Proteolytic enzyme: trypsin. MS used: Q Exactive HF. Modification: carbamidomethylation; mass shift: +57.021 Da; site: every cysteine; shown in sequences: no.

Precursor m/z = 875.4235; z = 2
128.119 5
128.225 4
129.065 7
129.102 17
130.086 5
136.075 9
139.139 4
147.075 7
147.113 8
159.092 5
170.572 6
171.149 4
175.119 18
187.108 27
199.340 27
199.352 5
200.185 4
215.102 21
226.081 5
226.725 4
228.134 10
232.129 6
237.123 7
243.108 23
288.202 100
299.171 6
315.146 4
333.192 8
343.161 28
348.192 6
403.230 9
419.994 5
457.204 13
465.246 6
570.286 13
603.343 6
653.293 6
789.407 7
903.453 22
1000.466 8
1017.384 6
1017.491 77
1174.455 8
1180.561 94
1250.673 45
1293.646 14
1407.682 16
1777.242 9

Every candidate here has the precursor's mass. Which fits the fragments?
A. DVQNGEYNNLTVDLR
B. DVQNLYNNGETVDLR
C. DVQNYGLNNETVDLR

Choice B, DVQNLYNNGETVDLR. How many b and y ions match? 9 for A, 14 for B and 9 for C.

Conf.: 99%
Peak assignments: imm. Y at 136.075, y1 at 175.119, a2 at 187.108, b2 at 215.102, int(VQ) at 228.134, int(QN) at 243.108, y2 at 288.202, b3 at 343.161, y3 at 403.230, b4 at 457.204, b5 at 570.286, y5 at 603.343, y7 at 789.407, y8 at 903.453, y9 at 1017.491, y10 at 1180.561, y11 at 1293.646, y12 at 1407.682